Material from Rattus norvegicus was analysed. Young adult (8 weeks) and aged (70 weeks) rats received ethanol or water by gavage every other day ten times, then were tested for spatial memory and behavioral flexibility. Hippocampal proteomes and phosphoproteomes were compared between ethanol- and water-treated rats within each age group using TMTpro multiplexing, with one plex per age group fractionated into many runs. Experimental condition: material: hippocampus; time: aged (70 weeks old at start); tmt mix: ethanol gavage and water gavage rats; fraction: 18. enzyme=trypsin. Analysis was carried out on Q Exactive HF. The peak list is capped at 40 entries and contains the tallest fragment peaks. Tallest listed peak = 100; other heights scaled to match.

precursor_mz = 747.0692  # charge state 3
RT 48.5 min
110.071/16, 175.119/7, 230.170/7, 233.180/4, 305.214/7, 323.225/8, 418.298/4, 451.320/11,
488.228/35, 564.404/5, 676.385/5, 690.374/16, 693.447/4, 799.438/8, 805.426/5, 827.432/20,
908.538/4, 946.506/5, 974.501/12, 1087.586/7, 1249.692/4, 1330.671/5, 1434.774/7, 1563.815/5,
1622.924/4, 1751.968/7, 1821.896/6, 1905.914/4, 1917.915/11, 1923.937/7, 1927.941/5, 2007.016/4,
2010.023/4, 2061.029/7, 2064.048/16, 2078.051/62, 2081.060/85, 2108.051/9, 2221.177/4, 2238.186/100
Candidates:
1. [+304.2071]-LEEEGQSLK[+304.2071]EE[-18.0106]MAR - moderate
2. [+304.2071]-LEEEGQSLK[+304.2071]E[-18.0106]EMAR - very weak
3. [+304.2071]-LEEEGQS[-18.0106]LK[+304.2071]EEMAR - very weak
The site of the modification is ambiguous.
From protein: Glial fibrillary acidic protein (Gfap, P47819)
Position in protein: 329-342
Protein's organism: Rattus norvegicus
Explained peaks for the leading candidate: {"y1": 175.119, "tag ion": 305.214, "b1": 418.298, "y4": 488.228, "b3": 676.385, "b4": 805.426, "y8": 1249.692, "y10": 1434.774, "y11": 1563.815, "b9": 1622.924, "b10": 1751.968, "y13": 1821.896}